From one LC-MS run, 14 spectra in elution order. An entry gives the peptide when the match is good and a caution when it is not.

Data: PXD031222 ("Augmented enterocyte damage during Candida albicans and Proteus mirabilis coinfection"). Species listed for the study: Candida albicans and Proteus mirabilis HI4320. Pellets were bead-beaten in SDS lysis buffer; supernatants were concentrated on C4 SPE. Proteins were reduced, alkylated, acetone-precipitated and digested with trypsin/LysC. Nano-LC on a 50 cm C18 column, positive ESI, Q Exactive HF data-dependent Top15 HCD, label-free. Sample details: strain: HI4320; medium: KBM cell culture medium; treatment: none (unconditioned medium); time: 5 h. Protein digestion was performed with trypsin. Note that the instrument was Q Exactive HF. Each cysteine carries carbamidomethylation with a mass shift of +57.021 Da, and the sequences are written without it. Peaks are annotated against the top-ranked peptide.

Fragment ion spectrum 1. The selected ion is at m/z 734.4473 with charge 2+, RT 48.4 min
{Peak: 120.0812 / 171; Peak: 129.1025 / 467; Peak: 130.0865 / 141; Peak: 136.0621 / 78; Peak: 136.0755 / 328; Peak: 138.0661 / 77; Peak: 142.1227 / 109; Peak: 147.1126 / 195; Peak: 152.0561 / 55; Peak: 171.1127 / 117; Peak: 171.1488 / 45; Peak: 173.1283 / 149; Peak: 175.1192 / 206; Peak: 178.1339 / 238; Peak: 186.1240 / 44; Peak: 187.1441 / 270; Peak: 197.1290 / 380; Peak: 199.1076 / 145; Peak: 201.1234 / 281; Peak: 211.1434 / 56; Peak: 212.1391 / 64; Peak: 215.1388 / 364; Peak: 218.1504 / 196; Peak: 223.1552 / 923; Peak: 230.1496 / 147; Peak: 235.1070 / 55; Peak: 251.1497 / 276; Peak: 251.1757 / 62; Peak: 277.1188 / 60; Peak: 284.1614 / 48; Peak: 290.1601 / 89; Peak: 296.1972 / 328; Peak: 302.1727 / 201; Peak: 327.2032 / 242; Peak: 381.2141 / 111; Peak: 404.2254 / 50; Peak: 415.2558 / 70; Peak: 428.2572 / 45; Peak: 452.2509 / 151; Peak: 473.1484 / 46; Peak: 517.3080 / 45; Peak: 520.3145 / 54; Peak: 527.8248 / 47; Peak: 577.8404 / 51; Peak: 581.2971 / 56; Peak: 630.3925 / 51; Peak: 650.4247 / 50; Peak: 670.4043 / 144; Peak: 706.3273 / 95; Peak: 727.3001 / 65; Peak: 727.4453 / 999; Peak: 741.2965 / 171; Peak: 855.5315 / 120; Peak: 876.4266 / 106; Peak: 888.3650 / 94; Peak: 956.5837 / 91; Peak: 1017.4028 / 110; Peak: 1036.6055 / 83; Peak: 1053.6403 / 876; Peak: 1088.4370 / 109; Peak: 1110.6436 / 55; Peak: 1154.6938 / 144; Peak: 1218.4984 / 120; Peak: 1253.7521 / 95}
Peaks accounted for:
m/z 727.4453: y6+
m/z 1053.6403: y9+
m/z 197.1290: b2-H2O+
m/z 215.1388: b2+
m/z 296.1972: b3-H2O+
m/z 187.1441: a2+
m/z 327.2032: int PTK
m/z 175.1192: y1+
m/z 302.1727: int TVT
m/z 1154.6938: y10+
m/z 855.5315: y7+
m/z 1253.7521: y11+
m/z 956.5837: y8+
m/z 1036.6055: y9-NH3+
m/z 415.2558: b4+
m/z 577.8404: y10++
m/z 630.3925: y5+
m/z 404.2254: y3+
m/z 650.4247: int PTKPLI
m/z 284.1614: int TVT-H2O
m/z 517.3080: y4+
Peptide call: ITVTPTKPLITQR
Chance of being right: 0.99
Other possibilities: none close
Calculated mass: 1466.8821 Da; Organism: Proteus mirabilis
Likely interfering peptide: HIGGCTDFEAYAK (2+, m/z 734.83): y1+ 147.1126, y2+ 218.1504, b2+ 251.1497, y3+ 381.2141, y4+ 452.2509, b7+ 741.2965, b8+ 888.3650, b9+ 1017.4028

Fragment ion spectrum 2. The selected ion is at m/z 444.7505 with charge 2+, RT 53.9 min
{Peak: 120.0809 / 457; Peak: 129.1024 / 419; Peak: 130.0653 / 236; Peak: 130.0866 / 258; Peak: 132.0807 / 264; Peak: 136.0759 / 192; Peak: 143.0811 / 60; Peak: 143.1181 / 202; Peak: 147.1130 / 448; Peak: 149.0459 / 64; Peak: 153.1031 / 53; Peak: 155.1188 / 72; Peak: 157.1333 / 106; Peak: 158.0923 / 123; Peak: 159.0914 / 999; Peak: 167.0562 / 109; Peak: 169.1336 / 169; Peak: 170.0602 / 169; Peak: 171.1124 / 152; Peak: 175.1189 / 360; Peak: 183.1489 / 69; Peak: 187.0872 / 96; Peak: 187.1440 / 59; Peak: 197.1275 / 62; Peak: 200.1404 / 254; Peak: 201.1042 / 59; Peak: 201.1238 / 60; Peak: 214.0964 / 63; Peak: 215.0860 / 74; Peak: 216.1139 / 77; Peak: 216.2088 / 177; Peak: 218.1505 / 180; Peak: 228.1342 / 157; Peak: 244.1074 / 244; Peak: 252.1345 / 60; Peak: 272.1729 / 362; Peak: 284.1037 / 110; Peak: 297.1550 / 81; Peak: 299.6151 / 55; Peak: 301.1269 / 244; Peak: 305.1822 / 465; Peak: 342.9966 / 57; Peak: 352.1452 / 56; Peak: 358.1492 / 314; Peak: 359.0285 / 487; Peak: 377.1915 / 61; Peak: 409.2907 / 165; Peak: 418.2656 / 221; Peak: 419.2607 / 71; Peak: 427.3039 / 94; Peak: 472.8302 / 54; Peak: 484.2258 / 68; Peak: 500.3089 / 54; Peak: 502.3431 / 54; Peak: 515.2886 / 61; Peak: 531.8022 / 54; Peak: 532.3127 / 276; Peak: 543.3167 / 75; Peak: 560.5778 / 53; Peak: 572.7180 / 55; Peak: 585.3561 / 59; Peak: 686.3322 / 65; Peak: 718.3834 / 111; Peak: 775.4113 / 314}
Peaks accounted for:
m/z 159.0914: imm(W)
m/z 305.1822: y3+
m/z 147.1130: y1+
m/z 129.1024: y1-H2O+
m/z 358.1492: int GWN
m/z 775.4113: y7+
m/z 532.3127: y5+
m/z 130.0866: y1-NH3+
m/z 200.1404: y2-H2O+
m/z 418.2656: y4+
m/z 143.1181: a2+
m/z 218.1505: y2+
m/z 171.1124: b2+
m/z 718.3834: y6+
m/z 515.2886: y5-NH3+
m/z 201.1238: y2-NH3+
m/z 153.1031: b2-H2O+
Peptide call: LGWNISAK
Chance of being right: 0.99
Other possibilities: none close
Calculated mass: 887.4865 Da; Organism: Proteus mirabilis

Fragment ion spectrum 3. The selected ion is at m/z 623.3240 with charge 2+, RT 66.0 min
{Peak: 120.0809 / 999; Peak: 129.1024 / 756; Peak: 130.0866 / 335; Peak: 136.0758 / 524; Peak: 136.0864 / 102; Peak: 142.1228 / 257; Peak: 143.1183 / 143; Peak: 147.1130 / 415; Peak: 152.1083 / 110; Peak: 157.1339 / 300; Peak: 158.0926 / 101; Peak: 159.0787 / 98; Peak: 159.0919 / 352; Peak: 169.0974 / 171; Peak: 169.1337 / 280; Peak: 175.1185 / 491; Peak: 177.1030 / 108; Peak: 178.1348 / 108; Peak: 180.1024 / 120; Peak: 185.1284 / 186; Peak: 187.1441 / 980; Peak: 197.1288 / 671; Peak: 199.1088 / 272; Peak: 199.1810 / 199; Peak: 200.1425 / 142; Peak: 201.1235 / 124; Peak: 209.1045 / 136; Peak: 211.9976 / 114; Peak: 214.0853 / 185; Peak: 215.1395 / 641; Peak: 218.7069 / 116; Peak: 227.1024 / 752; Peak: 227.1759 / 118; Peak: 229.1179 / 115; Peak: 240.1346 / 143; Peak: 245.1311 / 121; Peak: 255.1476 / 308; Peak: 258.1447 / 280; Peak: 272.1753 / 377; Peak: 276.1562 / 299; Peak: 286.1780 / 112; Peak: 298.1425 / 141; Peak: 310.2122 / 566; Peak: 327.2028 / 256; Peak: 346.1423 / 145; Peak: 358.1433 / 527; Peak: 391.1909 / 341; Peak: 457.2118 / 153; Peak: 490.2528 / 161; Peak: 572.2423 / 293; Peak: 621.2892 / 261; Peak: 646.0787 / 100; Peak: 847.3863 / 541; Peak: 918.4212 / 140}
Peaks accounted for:
m/z 187.1441: a2+
m/z 129.1024: y1-H2O+
m/z 197.1288: b2-H2O+
m/z 215.1395: b2+
m/z 310.2122: b3-H2O+
m/z 847.3863: y7+
m/z 358.1433: int PEM
m/z 147.1130: y1+
m/z 130.0866: y1-NH3+
m/z 276.1562: y2+
m/z 572.2423: int PEMVD
m/z 258.1447: y2-H2O+
m/z 621.2892: y5+
m/z 490.2528: y4+
m/z 457.2118: int PEMV
m/z 346.1423: int MVD
m/z 298.1425: int APE
m/z 918.4212: y8+
m/z 286.1780: int TLA
Peptide call: ITLAPEMVDEK
Chance of being right: 0.99
Other possibilities: none close
Calculated mass: 1244.6322 Da; Organism: Proteus mirabilis

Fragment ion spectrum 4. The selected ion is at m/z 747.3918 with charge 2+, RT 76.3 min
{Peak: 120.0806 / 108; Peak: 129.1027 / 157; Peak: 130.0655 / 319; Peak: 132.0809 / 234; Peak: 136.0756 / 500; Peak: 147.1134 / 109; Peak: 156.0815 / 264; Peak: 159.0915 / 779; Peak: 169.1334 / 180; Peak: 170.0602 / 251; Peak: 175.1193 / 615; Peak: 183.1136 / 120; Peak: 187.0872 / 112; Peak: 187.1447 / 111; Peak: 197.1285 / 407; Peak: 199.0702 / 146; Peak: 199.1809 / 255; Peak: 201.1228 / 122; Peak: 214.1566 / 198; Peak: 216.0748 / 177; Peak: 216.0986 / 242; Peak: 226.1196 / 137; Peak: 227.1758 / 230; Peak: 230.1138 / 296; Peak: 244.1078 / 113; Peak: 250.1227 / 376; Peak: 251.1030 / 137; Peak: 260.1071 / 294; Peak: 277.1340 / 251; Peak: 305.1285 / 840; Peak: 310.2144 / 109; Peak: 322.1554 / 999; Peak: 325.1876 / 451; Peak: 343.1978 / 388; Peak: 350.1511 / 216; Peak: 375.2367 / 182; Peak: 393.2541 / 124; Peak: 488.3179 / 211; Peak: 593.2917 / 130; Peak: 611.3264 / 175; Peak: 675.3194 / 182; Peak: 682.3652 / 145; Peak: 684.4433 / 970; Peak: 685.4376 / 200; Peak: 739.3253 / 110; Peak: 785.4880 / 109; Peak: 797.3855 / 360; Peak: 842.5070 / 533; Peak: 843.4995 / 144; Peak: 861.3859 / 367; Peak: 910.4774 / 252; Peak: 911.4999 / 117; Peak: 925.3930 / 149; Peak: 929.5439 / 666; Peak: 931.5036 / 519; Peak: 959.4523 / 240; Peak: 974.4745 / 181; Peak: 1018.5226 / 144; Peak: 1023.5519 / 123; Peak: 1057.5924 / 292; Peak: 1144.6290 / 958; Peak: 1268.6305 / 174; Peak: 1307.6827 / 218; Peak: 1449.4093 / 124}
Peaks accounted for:
m/z 322.1554: a2+
m/z 684.4433: y6+
m/z 1144.6290: y11+
m/z 159.0915: imm(W)
m/z 929.5439: y9+
m/z 175.1193: y1+
m/z 842.5070: y8+
m/z 136.0756: imm(Y)
m/z 197.1285: int PV
m/z 1057.5924: y10+
m/z 216.0986: int SQ
m/z 1307.6827: y12+
m/z 350.1511: b2+
m/z 488.3179: y4+
m/z 375.2367: y3+
m/z 169.1334: int PV-CO
m/z 251.1030: int YS
m/z 393.2541: y7++
m/z 201.1228: int TV
m/z 183.1136: int TV-H2O
m/z 785.4880: y7+
m/z 310.2144: int PVL
Peptide call: WYSQSGTPVLTVR
Chance of being right: 0.99
Other possibilities: none close
Calculated mass: 1492.7674 Da; Organism: Proteus mirabilis

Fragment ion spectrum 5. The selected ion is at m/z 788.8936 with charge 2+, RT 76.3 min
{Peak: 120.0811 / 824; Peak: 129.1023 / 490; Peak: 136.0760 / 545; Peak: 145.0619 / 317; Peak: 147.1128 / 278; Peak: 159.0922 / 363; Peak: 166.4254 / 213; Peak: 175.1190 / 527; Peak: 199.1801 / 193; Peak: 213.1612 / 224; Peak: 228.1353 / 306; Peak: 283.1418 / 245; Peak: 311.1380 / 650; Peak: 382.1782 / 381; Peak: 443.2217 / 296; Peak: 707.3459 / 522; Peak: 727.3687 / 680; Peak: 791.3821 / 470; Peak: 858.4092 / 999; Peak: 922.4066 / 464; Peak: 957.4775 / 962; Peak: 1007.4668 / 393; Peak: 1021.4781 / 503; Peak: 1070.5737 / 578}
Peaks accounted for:
m/z 858.4092: y8-CH4SO+
m/z 957.4775: y9-CH4SO+
m/z 727.3687: y7-CH4SO+
m/z 175.1190: y1+
m/z 1021.4781: y9+
m/z 791.3821: y7+
m/z 922.4066: y8+
m/z 145.0619: b2+
m/z 443.2217: b5+
Peptide call: GSANLLVMPTM[Oxidation]EAAR
Chance of being right: 0.90
Other possibilities: none close
Calculated mass: 1575.7749 Da; Organism: Proteus mirabilis

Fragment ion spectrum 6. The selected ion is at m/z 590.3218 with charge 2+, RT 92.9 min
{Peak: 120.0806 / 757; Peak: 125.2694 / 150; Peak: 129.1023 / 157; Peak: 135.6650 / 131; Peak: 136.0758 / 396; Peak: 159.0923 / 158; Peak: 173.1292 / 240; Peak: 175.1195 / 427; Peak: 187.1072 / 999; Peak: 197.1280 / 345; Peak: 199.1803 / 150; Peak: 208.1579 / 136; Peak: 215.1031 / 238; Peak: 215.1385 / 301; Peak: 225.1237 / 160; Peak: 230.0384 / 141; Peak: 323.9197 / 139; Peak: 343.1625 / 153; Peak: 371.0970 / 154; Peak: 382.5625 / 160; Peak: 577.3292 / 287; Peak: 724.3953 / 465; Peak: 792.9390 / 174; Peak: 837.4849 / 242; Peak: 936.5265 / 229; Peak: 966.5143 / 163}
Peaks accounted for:
m/z 187.1072: a2+
m/z 120.0806: imm(F)
m/z 724.3953: y6+
m/z 175.1195: y1+
m/z 197.1280: int TL-H2O
m/z 215.1385: int TL
m/z 577.3292: y5+
m/z 837.4849: y7+
m/z 215.1031: b2+
m/z 343.1625: b3+
Peptide call: DVQIFSTTLR
Chance of being right: 0.99
Other possibilities: none close
Calculated mass: 1178.6295 Da; Organism: Proteus mirabilis

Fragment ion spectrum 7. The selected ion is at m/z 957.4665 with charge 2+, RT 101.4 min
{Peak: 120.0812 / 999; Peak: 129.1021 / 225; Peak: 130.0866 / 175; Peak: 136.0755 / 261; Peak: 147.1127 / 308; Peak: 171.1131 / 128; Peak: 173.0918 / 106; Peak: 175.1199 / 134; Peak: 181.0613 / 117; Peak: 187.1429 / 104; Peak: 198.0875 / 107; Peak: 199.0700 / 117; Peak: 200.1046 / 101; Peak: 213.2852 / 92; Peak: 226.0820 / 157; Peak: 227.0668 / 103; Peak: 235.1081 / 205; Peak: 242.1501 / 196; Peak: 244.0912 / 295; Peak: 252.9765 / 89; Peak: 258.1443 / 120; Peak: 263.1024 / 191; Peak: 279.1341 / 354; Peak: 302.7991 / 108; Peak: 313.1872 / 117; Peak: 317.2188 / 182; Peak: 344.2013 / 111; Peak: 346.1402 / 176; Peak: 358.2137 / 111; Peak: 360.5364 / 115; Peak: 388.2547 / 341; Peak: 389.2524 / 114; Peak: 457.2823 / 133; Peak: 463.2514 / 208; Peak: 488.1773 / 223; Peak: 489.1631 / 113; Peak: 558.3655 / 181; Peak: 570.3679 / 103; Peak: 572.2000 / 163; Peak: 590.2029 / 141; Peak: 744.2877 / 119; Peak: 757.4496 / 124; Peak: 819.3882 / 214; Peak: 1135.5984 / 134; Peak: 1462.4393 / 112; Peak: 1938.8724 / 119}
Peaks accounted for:
m/z 120.0812: imm(F)
m/z 388.2547: y4+
m/z 147.1127: y1+
m/z 244.0912: b2+
m/z 136.0755: imm(Y)
m/z 129.1021: y1-H2O+
m/z 488.1773: b4-H2O+
m/z 235.1081: int YA
m/z 242.1501: int AVA
m/z 263.1024: int DF
m/z 317.2188: y3+
m/z 558.3655: y6+
m/z 130.0866: y1-NH3+
m/z 226.0820: b2-H2O+
m/z 590.2029: b5-NH3+
m/z 1135.5984: y11+
m/z 171.1131: int AV
m/z 757.4496: y8+
m/z 313.1872: int AVAA
m/z 489.1631: b4-NH3+
m/z 173.0918: int TA
m/z 227.0668: b2-NH3+
m/z 200.1046: int AQ
Peptide call: QDFDTATSQYAQAVAAVK
Chance of being right: 0.90
Other possibilities: none close
Calculated mass: 1912.9167 Da; Organism: Proteus mirabilis

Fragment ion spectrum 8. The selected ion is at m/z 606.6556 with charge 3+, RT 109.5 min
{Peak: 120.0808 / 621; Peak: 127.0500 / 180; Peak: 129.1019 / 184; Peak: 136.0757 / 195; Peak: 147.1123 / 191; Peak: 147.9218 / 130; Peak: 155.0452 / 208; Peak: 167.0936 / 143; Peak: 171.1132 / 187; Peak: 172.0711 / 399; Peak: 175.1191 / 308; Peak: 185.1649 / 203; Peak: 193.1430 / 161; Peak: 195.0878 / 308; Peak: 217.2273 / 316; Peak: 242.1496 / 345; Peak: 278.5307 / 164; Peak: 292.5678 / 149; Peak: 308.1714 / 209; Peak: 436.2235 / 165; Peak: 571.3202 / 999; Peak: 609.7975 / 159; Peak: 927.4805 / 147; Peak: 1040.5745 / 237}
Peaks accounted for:
m/z 571.3202: y5+
m/z 172.0711: b2+
m/z 175.1191: y1+
m/z 1040.5745: y9+
m/z 308.1714: int IGH
m/z 155.0452: b2-NH3+
Peptide call: GNLGEIGHIQIDPLGER
Chance of being right: 0.90
Other possibilities: none close
Calculated mass: 1816.9432 Da; Organism: Proteus mirabilis

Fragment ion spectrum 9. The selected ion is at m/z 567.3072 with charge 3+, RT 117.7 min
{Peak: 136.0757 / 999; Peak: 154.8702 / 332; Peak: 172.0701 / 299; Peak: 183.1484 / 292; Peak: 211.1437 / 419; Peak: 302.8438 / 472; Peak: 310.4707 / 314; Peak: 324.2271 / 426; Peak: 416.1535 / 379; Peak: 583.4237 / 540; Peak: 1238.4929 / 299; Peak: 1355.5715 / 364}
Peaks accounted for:
m/z 136.0757: imm(Y)
m/z 583.4237: y5+
m/z 324.2271: int PLL
m/z 416.1535: b3+
Peptide call: YDHPGEAIYAPLLLK
Chance of being right: 0.60
Other possibilities: none close

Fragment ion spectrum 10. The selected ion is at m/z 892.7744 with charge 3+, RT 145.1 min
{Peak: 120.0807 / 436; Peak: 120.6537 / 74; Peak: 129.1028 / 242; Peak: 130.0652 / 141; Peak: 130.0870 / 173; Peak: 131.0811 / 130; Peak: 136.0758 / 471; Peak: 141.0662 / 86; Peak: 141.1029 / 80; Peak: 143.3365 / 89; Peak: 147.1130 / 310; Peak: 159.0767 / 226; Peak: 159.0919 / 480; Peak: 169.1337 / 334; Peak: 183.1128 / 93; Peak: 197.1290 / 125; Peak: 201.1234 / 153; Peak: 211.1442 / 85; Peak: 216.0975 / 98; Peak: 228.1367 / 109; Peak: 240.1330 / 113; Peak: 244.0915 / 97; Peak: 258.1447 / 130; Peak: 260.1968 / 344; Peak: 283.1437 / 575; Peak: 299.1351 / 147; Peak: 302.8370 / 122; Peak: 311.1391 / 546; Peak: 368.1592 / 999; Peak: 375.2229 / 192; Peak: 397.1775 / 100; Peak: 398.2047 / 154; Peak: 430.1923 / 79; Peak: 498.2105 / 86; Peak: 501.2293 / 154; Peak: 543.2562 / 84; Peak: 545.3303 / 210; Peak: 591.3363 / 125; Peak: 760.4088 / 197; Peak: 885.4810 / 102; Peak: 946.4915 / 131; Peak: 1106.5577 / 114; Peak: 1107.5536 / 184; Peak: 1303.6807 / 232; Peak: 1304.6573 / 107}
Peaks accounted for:
m/z 159.0919: imm(W)
m/z 136.0758: imm(Y)
m/z 260.1968: y2+
m/z 147.1130: y1+
m/z 129.1028: y1-H2O+
m/z 159.0767: b2+
m/z 545.3303: y5+
m/z 760.4088: y7+
m/z 375.2229: y3+
m/z 130.0870: y1-NH3+
m/z 398.2047: b5-H2O+
m/z 299.1351: b4-H2O+
m/z 946.4915: y8+
m/z 258.1447: int GTV
m/z 131.0811: a2+
m/z 240.1330: int GTV-H2O
m/z 216.0975: b3+
m/z 141.0662: b2-H2O+
Peptide call: GTGTVYWQHQGDSLSLWSQGIDIK
Chance of being right: 0.90
Other possibilities: none close
Calculated mass: 2675.2980 Da; Organism: Proteus mirabilis

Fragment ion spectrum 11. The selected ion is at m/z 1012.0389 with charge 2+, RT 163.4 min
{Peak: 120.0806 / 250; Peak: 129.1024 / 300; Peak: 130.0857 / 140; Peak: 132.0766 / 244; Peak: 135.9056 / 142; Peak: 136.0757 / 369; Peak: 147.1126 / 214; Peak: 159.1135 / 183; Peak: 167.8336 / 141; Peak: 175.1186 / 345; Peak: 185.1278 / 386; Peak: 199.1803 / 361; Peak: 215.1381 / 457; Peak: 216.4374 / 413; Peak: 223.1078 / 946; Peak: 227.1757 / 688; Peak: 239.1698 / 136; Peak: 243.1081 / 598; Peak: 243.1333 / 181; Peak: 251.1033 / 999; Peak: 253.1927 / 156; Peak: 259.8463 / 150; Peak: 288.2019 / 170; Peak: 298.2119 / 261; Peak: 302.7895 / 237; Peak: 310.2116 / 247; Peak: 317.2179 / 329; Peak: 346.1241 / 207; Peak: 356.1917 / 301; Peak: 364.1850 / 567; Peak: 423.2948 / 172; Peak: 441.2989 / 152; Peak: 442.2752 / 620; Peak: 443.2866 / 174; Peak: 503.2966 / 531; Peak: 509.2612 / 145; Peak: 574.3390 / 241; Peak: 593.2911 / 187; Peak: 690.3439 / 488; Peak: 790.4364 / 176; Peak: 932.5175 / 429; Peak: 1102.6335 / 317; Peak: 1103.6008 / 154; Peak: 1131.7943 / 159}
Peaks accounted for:
m/z 251.1033: b2+
m/z 223.1078: a2+
m/z 364.1850: b3+
m/z 503.2966: y4+
m/z 932.5175: y9+
m/z 136.0757: imm(Y)
m/z 317.2179: y3+
m/z 1102.6335: y11+
m/z 129.1024: y1-H2O+
m/z 574.3390: y5+
m/z 147.1126: y1+
m/z 346.1241: int TDE
m/z 130.0857: y1-NH3+
Peptide call: SYLLTDEVGIGTSLAWGLK
Chance of being right: 0.90
Other possibilities: none close
Calculated mass: 2022.0674 Da; Organism: Proteus mirabilis

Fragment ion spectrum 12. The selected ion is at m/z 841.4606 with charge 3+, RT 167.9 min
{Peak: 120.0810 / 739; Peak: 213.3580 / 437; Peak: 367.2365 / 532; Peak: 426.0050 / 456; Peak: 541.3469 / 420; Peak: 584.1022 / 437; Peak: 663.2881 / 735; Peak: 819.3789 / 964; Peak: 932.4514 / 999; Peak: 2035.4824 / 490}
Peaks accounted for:
m/z 932.4514: y9+
m/z 819.3789: y8+
m/z 663.2881: y6+
m/z 367.2365: b4-H2O+
Peptide call: VATLVGEILPDGVVNIIGVGSCPSR
Chance of being right: 0.60
Other possibilities: none close

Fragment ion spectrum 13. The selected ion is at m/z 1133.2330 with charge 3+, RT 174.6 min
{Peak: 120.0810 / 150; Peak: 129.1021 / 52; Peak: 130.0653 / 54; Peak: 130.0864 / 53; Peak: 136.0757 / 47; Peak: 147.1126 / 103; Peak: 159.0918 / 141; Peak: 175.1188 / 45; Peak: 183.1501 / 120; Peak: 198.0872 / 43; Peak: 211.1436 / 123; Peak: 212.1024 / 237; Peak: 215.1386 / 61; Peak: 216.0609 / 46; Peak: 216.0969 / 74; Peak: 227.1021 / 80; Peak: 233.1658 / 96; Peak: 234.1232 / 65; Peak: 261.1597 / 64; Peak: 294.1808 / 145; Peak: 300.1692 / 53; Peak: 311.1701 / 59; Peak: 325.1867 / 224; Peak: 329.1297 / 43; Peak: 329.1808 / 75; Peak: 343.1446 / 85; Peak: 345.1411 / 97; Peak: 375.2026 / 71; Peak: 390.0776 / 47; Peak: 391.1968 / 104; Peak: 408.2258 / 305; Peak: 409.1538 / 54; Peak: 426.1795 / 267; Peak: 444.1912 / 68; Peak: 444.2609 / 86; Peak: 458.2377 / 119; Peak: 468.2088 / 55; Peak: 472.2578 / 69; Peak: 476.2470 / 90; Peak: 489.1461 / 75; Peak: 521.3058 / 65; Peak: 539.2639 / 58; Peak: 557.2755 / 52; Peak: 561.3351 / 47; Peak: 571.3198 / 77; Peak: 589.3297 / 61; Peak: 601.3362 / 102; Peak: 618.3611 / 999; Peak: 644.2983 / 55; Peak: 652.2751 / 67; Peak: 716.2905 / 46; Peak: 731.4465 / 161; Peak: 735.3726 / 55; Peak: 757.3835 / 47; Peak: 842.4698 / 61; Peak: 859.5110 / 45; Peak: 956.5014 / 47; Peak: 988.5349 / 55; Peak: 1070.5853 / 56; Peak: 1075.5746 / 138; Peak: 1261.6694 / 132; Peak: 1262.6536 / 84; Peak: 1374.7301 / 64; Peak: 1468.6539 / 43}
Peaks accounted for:
m/z 618.3611: y5+
m/z 408.2258: y3+
m/z 212.1024: int PN
m/z 325.1867: int PIN
m/z 731.4465: y6+
m/z 120.0810: imm(F)
m/z 294.1808: y2+
m/z 159.0918: imm(W)
m/z 1075.5746: y9+
m/z 1261.6694: y10+
m/z 211.1436: int LP
m/z 183.1501: int LP-CO
m/z 458.2377: b4-H2O+
m/z 391.1968: y3-NH3+
m/z 147.1126: y1+
m/z 601.3362: y5-NH3+
m/z 345.1411: int SEQ
m/z 233.1658: a2+
m/z 476.2470: b4+
m/z 343.1446: int PNM
m/z 227.1021: int PE
m/z 571.3198: b5-H2O+
m/z 329.1808: int LNT
m/z 216.0969: int NT
m/z 375.2026: b3+
m/z 472.2578: int PINF
m/z 444.1912: int PNMT
m/z 521.3058: y4+
m/z 261.1597: b2+
m/z 1374.7301: y11+
m/z 215.1386: int TL
m/z 589.3297: b5+
m/z 842.4698: y7-NH3+
m/z 311.1701: int LNT-H2O
m/z 988.5349: y8+
m/z 735.3726: b6-NH3+
m/z 130.0864: y1-NH3+
m/z 300.1692: int LW
m/z 129.1021: y1-H2O+
m/z 557.2755: int PNMTI
m/z 136.0757: imm(Y)
m/z 561.3351: a5+
m/z 859.5110: y7+
m/z 198.0872: int NT-H2O
Peptide call: FLNTLYTM[Oxidation]GPSPEPNMTILWSEQLPINFK
Chance of being right: 0.55
Other possibilities: FLNTLYTMGPSPEPNM[Oxidation]TILWSEQLPINFK, 0.45
Organism: Proteus mirabilis

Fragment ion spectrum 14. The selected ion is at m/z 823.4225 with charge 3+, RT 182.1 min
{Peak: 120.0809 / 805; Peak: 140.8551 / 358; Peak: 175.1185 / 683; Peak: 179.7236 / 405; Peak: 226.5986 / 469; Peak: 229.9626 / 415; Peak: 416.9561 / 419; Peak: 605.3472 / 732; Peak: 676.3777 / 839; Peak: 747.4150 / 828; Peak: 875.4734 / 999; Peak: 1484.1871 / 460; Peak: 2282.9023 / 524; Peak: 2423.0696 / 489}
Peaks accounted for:
m/z 875.4734: y8+
m/z 676.3777: y6+
m/z 747.4150: y7+
m/z 120.0809: imm(F)
m/z 605.3472: y5+
m/z 175.1185: y1+
Peptide call: LTFTGSLGEVMQESIQAAMTVVR
Chance of being right: 0.60
Other possibilities: none close